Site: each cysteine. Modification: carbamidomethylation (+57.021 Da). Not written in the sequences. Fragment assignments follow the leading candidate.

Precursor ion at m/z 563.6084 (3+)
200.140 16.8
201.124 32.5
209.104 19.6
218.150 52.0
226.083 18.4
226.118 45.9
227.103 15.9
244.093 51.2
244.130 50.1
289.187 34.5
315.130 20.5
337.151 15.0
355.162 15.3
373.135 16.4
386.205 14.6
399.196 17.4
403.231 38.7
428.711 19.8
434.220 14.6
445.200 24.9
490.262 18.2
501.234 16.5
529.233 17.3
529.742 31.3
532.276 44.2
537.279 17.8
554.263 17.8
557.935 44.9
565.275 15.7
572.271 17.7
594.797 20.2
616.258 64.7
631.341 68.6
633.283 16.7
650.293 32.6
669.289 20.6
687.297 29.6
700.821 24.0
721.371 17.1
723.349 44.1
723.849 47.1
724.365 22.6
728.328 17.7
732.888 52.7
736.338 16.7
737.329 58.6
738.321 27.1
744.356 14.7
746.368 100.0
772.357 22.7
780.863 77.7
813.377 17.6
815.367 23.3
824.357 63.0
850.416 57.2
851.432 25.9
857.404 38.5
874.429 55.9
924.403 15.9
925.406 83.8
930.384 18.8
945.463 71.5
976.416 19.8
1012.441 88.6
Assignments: 218.150 is y2 +AK, 289.187 is y3 +A, 403.231 is y4 +N, 532.276 is y5 +E, 631.341 is y6 +V, 746.368 is y7 +D, 874.429 is y8 +Q, 945.463 is y9 +A, 537.279 is y10^2 +K, 594.797 is y11^2 +D, 723.349 is y14^2 +GAE, 780.863 is y15^2 +N(+0.98), 244.130 is b2 +KN(+0.98), 501.234 is b5 +GAE, 616.258 is b6 +D, 744.356 is b7 +K, 529.742 is b10^2 +AQD, 700.821 is b13^2 +VEN, 736.338 is b14^2 +A, 200.140 is y2-H2O, 201.124 is y2-NH3, 386.205 is y4-NH3, 857.404 is y8-NH3, 428.711 is y8-H2O^2, 772.357 is y15-NH3^2, 226.118 is b2-H2O, 227.103 is b2-NH3, 355.162 is b4-NH3, 399.196 is b8-H2O^2, 557.935 is p-NH3^3, 244.093 is int. QD, 315.130 is int. AQD, 373.135 is int. N(+0.98)GAE, 723.849 is y14^2 iso1
Call: KN(+0.98)GAEDKAQDVENAAK (prob. 98%)
PTMs: deamidation on N2 | Calculated monoisotopic mass: 1687.8013 Da | Mass error: +1.2 ppm | Explained intensity: 59% | Bond coverage: 12 of 15 | Order not shown by the fragments: G3-E5, A15-K16

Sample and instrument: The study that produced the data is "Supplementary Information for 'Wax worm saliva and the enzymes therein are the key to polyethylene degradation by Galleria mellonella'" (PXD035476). Organism(s): Galleria mellonella. Recorded for this sample: material: saliva; time: larva; medium: beeswax. Proteins were proteolysed with trypsin. Note that the instrument was Q Exactive HF.